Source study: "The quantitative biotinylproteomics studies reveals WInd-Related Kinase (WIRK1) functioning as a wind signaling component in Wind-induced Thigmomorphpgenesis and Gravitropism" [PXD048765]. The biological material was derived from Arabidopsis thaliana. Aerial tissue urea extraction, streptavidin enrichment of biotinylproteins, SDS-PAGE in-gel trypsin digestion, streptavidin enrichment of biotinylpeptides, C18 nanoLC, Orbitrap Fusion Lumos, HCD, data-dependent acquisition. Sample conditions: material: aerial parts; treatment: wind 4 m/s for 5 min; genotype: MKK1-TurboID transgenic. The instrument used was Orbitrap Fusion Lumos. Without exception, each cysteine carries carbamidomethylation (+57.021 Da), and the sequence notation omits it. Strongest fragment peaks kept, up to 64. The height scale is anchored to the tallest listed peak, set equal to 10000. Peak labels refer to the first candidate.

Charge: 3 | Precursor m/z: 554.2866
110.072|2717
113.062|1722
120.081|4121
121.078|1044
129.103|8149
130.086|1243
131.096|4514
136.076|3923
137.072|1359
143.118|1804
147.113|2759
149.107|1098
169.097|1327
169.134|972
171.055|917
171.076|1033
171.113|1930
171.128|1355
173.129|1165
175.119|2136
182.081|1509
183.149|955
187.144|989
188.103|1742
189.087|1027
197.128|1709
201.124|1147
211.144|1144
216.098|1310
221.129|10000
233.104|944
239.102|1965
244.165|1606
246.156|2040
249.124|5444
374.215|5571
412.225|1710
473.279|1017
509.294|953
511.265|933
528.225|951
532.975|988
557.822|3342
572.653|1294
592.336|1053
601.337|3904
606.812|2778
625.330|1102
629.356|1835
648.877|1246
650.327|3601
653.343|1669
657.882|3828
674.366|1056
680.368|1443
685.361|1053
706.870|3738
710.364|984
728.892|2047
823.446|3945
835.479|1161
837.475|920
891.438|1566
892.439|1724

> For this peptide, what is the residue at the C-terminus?
K, that is, lysine.

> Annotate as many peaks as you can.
[(147.11, "y(1) +K"), (835.48, "y(8)"), (606.81, "y(11)++ +PLS[Phospho]"), (650.33, "y(12)++ +S"), (706.87, "y(13)++ +I"), (249.12, "b(2) +TF"), (129.10, "y(1)-H2O"), (130.09, "y(1)-NH3"), (201.12, "y(2)-NH3"), (509.29, "y(10)-H3PO4++"), (557.82, "y(11)-H3PO4++"), (601.34, "y(12)-H3PO4++"), (657.88, "y(13)-H3PO4++"), (221.13, "a(2)"), (110.07, "H immonium"), (120.08, "F immonium")]

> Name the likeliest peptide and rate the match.
1) TFISPLS[Phospho]PHKSPAAK (good, 95%)

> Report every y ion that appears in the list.
y1, y8, y11, y12 and y13.

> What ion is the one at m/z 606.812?
m/z 606.812 = y(11)++; the last 11 residues (PLSPHKSPAAK), charge 2+.

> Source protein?
Retinoblastoma-related protein 1 (RBR1, Q9LKZ3), residues 379 to 393.